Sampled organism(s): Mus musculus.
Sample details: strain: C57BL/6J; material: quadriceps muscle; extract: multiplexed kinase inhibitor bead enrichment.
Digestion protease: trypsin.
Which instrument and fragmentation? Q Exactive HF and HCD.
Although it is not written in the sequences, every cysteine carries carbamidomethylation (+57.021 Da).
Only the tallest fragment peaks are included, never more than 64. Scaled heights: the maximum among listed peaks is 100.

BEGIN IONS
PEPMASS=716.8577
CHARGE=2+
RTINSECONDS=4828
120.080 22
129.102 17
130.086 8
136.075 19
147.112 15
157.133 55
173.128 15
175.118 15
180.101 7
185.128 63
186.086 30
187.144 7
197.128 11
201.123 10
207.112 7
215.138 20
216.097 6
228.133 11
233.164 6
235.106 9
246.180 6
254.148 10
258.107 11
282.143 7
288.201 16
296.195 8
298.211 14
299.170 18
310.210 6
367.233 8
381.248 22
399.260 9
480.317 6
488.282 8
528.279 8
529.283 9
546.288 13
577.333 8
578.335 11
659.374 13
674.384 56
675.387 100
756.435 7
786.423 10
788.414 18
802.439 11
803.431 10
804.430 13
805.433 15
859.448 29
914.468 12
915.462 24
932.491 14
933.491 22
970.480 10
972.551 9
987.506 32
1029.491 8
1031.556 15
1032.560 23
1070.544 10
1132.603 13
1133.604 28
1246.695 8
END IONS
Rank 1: ANLM[Oxidation]QAEIEELR
How sure: 99%
Other contenders: none in contention
PTMs: oxidation on M4; Chemical formula: C59H101N17O22S; Theoretical neutral mass: 1431.7028 Da; Mass error: -1.3 ppm; Matched intensity: 21%; Cleavages seen: 9 of 11; From protein: Myosin-4 (Myh4, Q5SX39); Residues: 1682-1693; Measured neutral mass: 1431.701 Da; Residues the ladder does not order: A1-N2
Peak assignments: 175.118 [y1] | 186.086 [b2] | 282.143 [b3-NH3] | 288.201 [y2] | 299.170 [b3] | 528.279 [y4-H2O] | 546.288 [y4] | 659.374 [y5] | 788.414 [y6] | 859.448 [y7] | 970.480 [y8-NH3] | 987.506 [y8] | 1070.544 [y9-CH4SO]